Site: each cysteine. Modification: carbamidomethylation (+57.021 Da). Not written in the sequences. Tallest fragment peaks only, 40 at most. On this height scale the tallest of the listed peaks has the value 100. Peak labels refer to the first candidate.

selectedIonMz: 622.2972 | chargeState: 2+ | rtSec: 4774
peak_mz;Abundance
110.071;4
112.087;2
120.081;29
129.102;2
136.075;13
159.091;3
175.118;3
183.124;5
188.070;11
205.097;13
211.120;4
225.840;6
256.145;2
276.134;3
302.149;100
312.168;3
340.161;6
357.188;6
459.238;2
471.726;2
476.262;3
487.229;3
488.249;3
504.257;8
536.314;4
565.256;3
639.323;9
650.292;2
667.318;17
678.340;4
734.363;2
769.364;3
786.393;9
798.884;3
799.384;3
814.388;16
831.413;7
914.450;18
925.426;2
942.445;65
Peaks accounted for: 112.087 imm. R-NH3 | 120.081 imm. F | 136.075 imm. Y | 159.091 imm. W | 205.097 y(1) | 211.120 b(2)-NH3 | 276.134 internal FQ | 302.149 y(2) | 340.161 b(3)-NH3 | 357.188 b(3) | 471.726 b(7)^2 | 476.262 a(4) | 487.229 b(4)-NH3 | 504.257 b(4) | 639.323 a(5) | 650.292 b(5)-NH3 | 667.318 b(5) | 786.393 a(6) | 814.388 b(6) | 914.450 a(7) | 925.426 b(7)-NH3 | 942.445 b(7)
Proposed peptides: {"RAEFYFQPW": "high, 99%"}
PTMs: none; Molecular formula: C62H78N14O14; Calculated monoisotopic mass: 1242.5822 Da; Mass error: -1.9 ppm; Bond coverage: 6 of 8; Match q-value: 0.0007; Protein match: SWI/SNF-related matrix-associated actin-dependent regulator of chromatin subfamily D member 1 (SMARCD1, Q96GM5); Order not fixed by the main ion series: R1-E3

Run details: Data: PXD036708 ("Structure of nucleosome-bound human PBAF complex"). The biological source of the sample is Homo sapiens. Digestion protease: trypsin. The fragmentation method was HCD, and the measurements were made on Q Exactive.